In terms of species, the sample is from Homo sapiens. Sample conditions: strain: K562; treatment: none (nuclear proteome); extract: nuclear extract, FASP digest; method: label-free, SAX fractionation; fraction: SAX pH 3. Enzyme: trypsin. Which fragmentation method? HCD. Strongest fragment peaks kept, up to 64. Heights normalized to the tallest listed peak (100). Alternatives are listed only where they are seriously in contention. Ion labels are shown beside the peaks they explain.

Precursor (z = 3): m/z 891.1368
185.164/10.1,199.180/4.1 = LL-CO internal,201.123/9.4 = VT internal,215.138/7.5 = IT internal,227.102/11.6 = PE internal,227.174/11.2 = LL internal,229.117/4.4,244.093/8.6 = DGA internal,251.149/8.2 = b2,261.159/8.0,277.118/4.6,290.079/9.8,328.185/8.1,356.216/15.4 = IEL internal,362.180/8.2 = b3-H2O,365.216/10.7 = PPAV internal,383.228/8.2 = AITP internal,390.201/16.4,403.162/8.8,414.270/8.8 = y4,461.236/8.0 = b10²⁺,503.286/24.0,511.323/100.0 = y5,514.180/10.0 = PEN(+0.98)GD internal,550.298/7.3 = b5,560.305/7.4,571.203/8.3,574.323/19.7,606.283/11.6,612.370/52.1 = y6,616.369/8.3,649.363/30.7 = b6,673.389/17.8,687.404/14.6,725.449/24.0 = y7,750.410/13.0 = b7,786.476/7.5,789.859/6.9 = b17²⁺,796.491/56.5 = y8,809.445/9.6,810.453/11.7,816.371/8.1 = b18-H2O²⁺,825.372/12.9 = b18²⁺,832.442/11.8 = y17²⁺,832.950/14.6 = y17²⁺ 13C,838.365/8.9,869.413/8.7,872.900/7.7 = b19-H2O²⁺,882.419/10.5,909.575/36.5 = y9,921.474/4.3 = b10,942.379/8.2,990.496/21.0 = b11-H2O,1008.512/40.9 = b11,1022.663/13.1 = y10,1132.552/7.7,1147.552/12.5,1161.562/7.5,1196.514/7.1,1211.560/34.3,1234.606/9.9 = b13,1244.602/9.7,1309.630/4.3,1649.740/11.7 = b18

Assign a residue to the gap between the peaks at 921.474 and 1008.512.
A residue mass of 87.032, that of serine (S), matches the observed gap of 87.038.

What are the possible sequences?
  HIELGVTGGGSPEN(+0.98)GDGALLAITPPAVK: near certain

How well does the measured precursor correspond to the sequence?
Referenced to the computed m/z of 891.1361, the error is +0.8 ppm.

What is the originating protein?
Helicase SRCAP (SRCAP, Q6ZRS2), residues 2830 to 2857.

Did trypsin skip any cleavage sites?
Zero missed sites.